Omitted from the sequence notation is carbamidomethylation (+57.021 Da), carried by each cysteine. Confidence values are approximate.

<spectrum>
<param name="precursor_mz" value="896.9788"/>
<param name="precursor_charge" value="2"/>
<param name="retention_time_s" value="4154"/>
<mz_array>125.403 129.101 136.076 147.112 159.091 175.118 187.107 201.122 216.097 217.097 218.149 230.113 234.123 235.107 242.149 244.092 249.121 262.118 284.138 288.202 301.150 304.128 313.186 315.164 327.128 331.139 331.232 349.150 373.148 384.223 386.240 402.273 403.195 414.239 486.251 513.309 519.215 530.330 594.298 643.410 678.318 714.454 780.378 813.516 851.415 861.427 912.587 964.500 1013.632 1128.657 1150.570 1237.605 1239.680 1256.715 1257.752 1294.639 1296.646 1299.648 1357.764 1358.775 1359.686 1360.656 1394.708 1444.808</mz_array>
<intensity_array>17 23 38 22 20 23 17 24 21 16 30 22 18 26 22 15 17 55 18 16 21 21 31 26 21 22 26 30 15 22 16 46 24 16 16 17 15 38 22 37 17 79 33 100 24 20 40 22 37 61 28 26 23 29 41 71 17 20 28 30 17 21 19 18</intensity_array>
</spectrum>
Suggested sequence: GGFSSTQDTVVALQALAK (near certain, 99%)
Modified residues: none | Precursor mass error: +3.6 ppm | Share of listed intensity explained: 58% | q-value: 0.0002 | Protein: Alpha-2-macroglobulin-like protein 1 (A2ML1, A8K2U0) | Location: 1233-1250 | Species: Homo sapiens
Fragment annotation: 129.101 = y1-H2O; 147.112 = y1; 201.122 = y2-NH3; 216.097 = int(QD-CO); 217.097 = int(FS-H2O); 218.149 = y2; 230.113 = int(TQ); 234.123 = a3; 235.107 = int(FS); 242.149 = int(LQ); 244.092 = int(QD); 262.118 = b3; 313.186 = int(ALQ); 331.139 = b4-H2O; 331.232 = y3; 349.150 = b4; 384.223 = int(ALQA); 402.273 = y4; 513.309 = y5-NH3; 519.215 = b6-H2O; 530.330 = y5; 643.410 = y6; 714.454 = y7; 813.516 = y8; 912.587 = y9; 1013.632 = y10; 1128.657 = y11; 1239.680 = y12-NH3; 1256.715 = y12; 1357.764 = y13; 1358.775 = y13 iso1; 1444.808 = y14

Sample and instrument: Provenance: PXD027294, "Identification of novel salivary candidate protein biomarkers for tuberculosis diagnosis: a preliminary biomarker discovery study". Source organism: Homo sapiens. Saliva from people presenting with symptoms suggestive of tuberculosis was profiled by label-free shotgun proteomics to find candidate diagnostic protein biomarkers. Eleven confirmed TB cases were age-matched with eleven patients with other respiratory diseases, and pooled TB and non-TB samples were also run. Recorded for this sample: material: saliva. Enzyme: trypsin. Recorded with HCD fragmentation (instrument: Q Exactive).